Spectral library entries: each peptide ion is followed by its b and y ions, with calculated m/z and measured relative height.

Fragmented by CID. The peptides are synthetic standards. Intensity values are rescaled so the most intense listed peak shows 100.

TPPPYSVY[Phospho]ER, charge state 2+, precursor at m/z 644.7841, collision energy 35
[199.108,1](b2)  [497.208,3](y7^2)  [545.734,100](y8^2)  [547.191,3](y3)  [556.277,1](b5)
[594.260,16](y9^2)  [733.292,3](y5)  [896.355,1](y6)  [993.408,5](y7)  [1090.460,24](y8)

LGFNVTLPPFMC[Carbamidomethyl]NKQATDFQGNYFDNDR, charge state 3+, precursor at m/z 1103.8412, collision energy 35
[531.293,1](b5)  [632.340,2](b6)  [666.284,1](y5)  [745.424,6](b7)  [1000.412,3](y8)
[1017.992,2](b18^2)  [1046.943,2](y17^2)  [1086.598,3](b10)  [1091.527,2](b19^2)  [1217.639,1](b11)
[1234.523,3](y20^2)  [1275.539,9](y10)  [1283.050,100](y21^2)  [1339.592,10](y22^2)  [1390.116,28](y23^2)
[1390.566,14](y11)  [1439.650,2](y24^2)  [1453.667,1](b25^2)  [1496.671,1](y25^2)

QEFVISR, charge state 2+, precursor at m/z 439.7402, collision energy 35
[175.119,7](y1)  [258.108,7](b2)  [262.151,56](y2)  [311.190,10](y5^2)  [375.235,100](y3)
[405.177,5](b3)  [474.303,15](y4)  [504.245,5](b4)  [617.329,2](b5)  [621.372,20](y5)
[704.361,5](b6)  [750.414,3](y6)

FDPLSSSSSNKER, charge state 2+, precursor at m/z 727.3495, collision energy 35
[473.239,1](b4)  [491.233,5](y9^2)  [560.271,2](b5)  [596.302,100](y11^2)  [633.331,3](y5)
[640.294,2](b12^2)  [647.304,2](b6)  [653.815,9](y12^2)  [720.363,2](y6)  [807.396,4](y7)
[894.428,7](y8)  [981.460,11](y9)  [1094.544,1](y10)  [1191.596,1](y11)

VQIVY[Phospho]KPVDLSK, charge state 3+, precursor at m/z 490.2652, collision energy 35
[228.134,12](b2)  [341.218,3](b3)  [347.229,2](y3)  [462.256,3](y4)  [515.254,3](y8^2)
[564.789,14](y9^2)  [621.331,100](y10^2)  [658.377,1](y6)  [685.360,2](y11^2)

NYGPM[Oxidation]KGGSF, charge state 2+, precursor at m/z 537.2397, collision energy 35
[166.086,4](y1)  [253.118,5](y2)  [278.114,36](b2)  [335.135,14](b3)  [367.161,1](y4)
[370.176,5](y7^2)  [398.687,21](y8^2)  [432.188,2](b4)  [454.700,11](b9^2)  [480.218,26](y9^2)
[495.256,6](y5)  [579.223,3](b5)  [707.318,3](b6)  [739.344,29](y7)  [764.340,2](b7)
[796.366,100](y8)  [821.361,6](b8)  [908.393,9](b9)

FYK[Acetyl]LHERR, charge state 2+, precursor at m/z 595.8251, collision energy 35
[175.119,12](y1)  [299.164,2](y4^2)  [311.139,4](b2)  [331.220,48](y2)  [355.706,2](y5^2)
[430.719,3](b6^2)  [440.759,8](y6^2)  [460.263,2](y3)  [481.245,40](b3)  [508.769,5](b7^2)
[522.291,9](y7^2)  [710.406,5](y5)  [731.388,14](b5)  [860.430,100](b6)  [880.511,1](y6)
[1016.531,30](b7)  [1043.574,2](y7)

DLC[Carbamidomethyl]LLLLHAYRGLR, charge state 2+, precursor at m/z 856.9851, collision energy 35
[345.224,4](y3)  [389.149,9](b3)  [436.746,1](y7^2)  [493.288,1](y8^2)  [501.326,1](y4)
[502.233,5](b4)  [606.826,2](b10^2)  [615.317,8](b5)  [662.914,2](y11^2)  [664.389,2](y5)
[684.876,1](b11^2)  [713.387,3](b12^2)  [728.401,7](b6)  [735.426,4](y6)  [742.930,5](y12^2)
[769.929,4](b13^2)  [799.472,100](y13^2)  [841.485,4](b7)  [872.485,4](y7)  [978.544,3](b8)
[985.569,4](y8)  [1049.581,3](b9)  [1098.653,3](y9)  [1211.737,1](y10)  [1212.645,2](b10)
[1368.746,3](b11)  [1538.851,6](b13)

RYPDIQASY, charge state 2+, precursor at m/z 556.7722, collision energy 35
[182.081,15](y1)  [269.113,15](y2)  [320.172,3](b2)  [340.150,6](y3)  [387.201,3](b6^2)
[422.719,10](b7^2)  [466.235,100](b8^2)  [468.209,5](y4)  [532.251,2](b4)  [645.336,7](b5)
[773.394,15](b6)  [793.373,3](y7)  [844.431,25](b7)  [931.463,21](b8)

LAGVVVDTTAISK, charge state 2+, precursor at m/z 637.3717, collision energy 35
[185.128,2](b2)  [234.145,4](y2)  [242.150,8](b3)  [341.218,23](b4)  [347.229,3](y3)
[418.266,6](y4)  [440.287,23](b5)  [467.266,2](y9^2)  [519.314,4](y5)  [539.355,15](b6)
[545.311,5](y11^2)  [580.830,4](y12^2)  [620.361,10](y6)  [654.382,3](b7)  [735.388,31](y7)
[755.430,3](b8)  [834.457,69](y8)  [856.477,4](b9)  [927.515,3](b10)  [933.525,100](y9)
[1032.594,3](y10)  [1040.599,7](b11)  [1089.615,19](y11)  [1127.631,3](b12)  [1160.652,4](y12)